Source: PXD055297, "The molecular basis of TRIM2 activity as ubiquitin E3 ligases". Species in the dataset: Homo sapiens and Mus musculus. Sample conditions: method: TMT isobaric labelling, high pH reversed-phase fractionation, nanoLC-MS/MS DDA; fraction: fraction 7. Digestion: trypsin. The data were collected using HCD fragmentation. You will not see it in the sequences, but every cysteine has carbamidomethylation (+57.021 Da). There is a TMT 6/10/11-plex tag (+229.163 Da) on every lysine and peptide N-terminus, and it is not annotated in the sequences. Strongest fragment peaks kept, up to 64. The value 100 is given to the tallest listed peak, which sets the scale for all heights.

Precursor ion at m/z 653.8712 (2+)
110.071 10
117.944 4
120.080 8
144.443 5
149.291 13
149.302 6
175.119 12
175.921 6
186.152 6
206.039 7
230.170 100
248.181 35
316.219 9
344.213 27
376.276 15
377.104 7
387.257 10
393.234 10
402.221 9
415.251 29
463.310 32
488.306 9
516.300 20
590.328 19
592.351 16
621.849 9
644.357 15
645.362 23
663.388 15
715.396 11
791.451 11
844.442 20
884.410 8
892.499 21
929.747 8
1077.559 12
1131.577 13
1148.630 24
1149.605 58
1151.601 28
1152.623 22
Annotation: 376.28 y1 +K, 463.31 y2 +S, 592.35 y3 +E, 663.39 y4 +A, 791.45 y5 +Q, 892.50 y6 +T, 344.21 b1 +N, 415.25 b2 +A, 516.30 b3 +T, 644.36 b4 +Q, 715.40 b5 +A, 844.44 b6 +E, 316.22 a1, 387.26 a2, 488.31 a3, 645.36 precursor-NH3^2, 230.17 intact tag
Candidate peptides: {"NATQAESK": "99%"}
Modified residues: only the fixed ones; Molecular formula: C49[13C]8H97N13[15N]2O19; Monoisotopic mass: 1305.7294 Da; Precursor error: -1.2 ppm; Share of listed intensity explained: 53%; Bond coverage: 7 of 7; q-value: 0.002; Source protein: 14-3-3 protein beta/alpha (Ywhab, Q9CQV8); Organism: Mus musculus; Precursor neutral mass: 1305.728 Da